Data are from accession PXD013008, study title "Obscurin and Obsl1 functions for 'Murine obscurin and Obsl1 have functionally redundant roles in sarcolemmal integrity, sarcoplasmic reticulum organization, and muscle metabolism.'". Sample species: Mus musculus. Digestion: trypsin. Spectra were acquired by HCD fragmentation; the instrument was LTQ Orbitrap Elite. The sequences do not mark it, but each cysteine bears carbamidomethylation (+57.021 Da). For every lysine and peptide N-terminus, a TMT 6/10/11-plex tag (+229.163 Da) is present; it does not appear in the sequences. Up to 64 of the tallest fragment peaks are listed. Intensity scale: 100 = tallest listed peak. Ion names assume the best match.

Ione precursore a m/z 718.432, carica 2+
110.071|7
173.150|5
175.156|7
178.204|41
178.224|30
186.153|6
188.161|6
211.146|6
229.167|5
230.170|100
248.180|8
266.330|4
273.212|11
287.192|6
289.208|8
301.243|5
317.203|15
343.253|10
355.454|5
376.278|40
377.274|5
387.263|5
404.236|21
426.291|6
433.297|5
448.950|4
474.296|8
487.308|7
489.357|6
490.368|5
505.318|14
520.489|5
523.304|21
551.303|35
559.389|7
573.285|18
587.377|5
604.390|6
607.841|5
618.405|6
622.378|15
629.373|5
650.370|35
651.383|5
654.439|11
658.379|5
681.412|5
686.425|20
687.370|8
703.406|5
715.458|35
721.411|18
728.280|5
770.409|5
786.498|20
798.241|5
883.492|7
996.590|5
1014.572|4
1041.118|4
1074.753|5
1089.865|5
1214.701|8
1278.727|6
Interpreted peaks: {"376.278": "y1", "505.318": "y2", "618.405": "y3", "715.458": "y4", "786.498": "y5", "317.203": "b1", "404.236": "b2", "551.303": "b3", "650.370": "b4", "721.411": "b5", "487.308": "y2-H2O", "703.406": "b5-H2O", "289.208": "a1", "523.304": "a3", "622.378": "a4", "230.170": "intact tag"}
Candidates:
* SSFVAPLEK 0.99
Elemental formula: C61[13C]8H112N12[15N]2O18 | Theoretical neutral mass: 1434.8488 Da | Matched intensity: 52% | From protein: Pigment epithelium-derived factor (Serpinf1, P97298) | Observed mass: 1434.849 Da | Order taken from the database: none